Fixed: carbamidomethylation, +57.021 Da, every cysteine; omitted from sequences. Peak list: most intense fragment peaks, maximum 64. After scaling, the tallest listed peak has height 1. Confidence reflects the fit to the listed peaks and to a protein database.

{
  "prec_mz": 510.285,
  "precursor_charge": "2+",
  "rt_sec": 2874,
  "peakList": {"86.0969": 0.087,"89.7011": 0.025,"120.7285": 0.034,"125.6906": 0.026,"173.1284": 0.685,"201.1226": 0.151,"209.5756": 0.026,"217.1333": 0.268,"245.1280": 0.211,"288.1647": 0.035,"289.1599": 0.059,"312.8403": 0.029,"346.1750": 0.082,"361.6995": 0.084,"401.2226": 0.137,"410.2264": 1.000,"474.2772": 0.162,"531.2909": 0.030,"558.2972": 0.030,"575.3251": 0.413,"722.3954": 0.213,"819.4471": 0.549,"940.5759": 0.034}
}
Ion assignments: y(3) +GGR = 289.1599, y(5) +GK = 474.2772, y(6) +T = 575.3251, y(6)++ = 288.1647, y(7) +F = 722.3954, y(7)++ = 361.6995, y(8) +P = 819.4471, y(8)++ = 410.2264, b(2) +SL = 201.1226, y(6)-NH3 = 558.2972, y(8)-H2O++ = 401.2226, a(2) = 173.1284, internal PF-CO = 217.1333, internal PF = 245.1280, internal PFT = 346.1750, internal PFTGK = 531.2909, imm. L/I = 86.0969
Best candidate: SLPFTGKGGR
Estimated confidence: 99%
Close rivals: none in contention
Calculated mass: 1018.5560 Da
Explained intensity: 96%
Bond coverage: 5 of 9
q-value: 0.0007

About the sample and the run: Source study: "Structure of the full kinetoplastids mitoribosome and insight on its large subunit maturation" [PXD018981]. The study covers Leishmania tarentolae and Trypanosoma cruzi cruzi. Proteins were subjected to digestion with trypsin. Instrument | Q Exactive.